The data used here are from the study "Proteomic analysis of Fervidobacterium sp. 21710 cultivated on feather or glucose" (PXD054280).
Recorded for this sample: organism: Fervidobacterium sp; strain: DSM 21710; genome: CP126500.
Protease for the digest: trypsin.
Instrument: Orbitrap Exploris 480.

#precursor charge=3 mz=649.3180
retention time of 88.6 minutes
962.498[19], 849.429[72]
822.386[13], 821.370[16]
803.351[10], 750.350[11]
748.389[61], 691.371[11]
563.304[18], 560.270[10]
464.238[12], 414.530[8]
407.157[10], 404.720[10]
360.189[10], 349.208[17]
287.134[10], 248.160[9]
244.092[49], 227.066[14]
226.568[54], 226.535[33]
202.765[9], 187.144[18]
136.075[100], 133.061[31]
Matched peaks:
| m/z | ion |
|---|---|
| 248.16 | y2 |
| 349.21 | y3 |
| 464.24 | y4 |
| 563.30 | y5 |
| 691.37 | y6 |
| 748.39 | y7 |
| 849.43 | y8 |
| 962.50 | y9 |
| 244.09 | b2 |
| 407.16 | b3 |
| 821.37 | b7 |
| 227.07 | b2-NH3 |
| 803.35 | b7-H2O |
| 287.13 | int TGQ |
| 136.08 | imm. Y |
Possible peptides:
1. DQYTIEAYLTGQVDTTK	99%
Modifications: none
Precursor mass error: +0.3 ppm
Protein: pullulanase (pulA, Q9XDB5)
Stretches of unproven order: D1-Q2, T4-A7, T16-K17